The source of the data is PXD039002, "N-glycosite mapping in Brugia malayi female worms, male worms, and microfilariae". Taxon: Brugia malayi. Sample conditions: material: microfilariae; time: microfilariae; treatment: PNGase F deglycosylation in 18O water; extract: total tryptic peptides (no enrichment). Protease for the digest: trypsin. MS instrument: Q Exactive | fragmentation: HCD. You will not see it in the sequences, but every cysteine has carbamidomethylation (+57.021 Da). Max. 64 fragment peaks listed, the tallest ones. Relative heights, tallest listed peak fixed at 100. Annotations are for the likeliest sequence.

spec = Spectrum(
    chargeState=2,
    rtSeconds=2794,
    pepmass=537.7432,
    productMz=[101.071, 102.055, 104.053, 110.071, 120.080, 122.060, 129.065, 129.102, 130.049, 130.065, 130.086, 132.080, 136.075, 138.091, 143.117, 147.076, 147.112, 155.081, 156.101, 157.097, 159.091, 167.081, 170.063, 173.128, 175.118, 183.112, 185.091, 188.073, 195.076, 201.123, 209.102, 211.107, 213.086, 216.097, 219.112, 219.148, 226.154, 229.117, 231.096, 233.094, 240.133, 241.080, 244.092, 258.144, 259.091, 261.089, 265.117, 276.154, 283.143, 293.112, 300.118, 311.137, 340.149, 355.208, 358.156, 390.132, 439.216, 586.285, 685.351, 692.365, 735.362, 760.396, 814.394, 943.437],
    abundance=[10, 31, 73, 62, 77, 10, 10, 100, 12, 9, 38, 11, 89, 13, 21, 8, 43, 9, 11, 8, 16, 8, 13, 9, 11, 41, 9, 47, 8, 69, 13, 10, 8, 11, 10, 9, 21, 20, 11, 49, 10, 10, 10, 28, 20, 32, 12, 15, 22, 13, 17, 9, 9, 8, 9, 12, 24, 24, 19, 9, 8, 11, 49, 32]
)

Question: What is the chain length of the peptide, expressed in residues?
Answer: It has 8 residues.

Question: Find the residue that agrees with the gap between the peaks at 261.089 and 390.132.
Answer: The gap equals 129.043 and corresponds to glutamate (E), which has a residue mass of 129.043.

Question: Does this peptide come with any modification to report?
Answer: Modifications to report: none.

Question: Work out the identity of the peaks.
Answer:
y1 +K	147.11
y2 +E	276.15
y3 +Y	439.22
y4 +F	586.29
y5 +V	685.35
y6 +E	814.39
y7 +E	943.44
b2 +ME	261.09
b3 +E	390.13
y1-H2O	129.10
y1-NH3	130.09
y2-H2O	258.14
a2	233.09
internal-EV-CO	201.12
internal-EV-H2O	211.11
internal-EV	229.12
internal-EE-CO	231.10
internal-EE-H2O	241.08
internal-EE	259.09
internal-YE-CO	265.12
internal-FY-CO	283.14
internal-YE	293.11
internal-FY	311.14
immonium E	102.06
immonium M	104.05
immonium F	120.08
immonium Y	136.08

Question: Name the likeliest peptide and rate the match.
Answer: MEEVFYEK, probability 99%

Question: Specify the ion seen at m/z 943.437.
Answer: The peak at m/z 943.437 comes from y7, that is, the last 7 residues (EEVFYEK), charge 1+.

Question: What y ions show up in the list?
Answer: y1, y2, y3, y4, y5, y6 and y7.

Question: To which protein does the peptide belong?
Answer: BMA-ERP-1, isoform g (Bma-erp-1, A0A1I9G297), residues 158 to 165 (not unique: other genes encoding it, 1).

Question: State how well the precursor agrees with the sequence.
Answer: The calculated value is m/z 537.7443, and the resulting error is -2.0 ppm.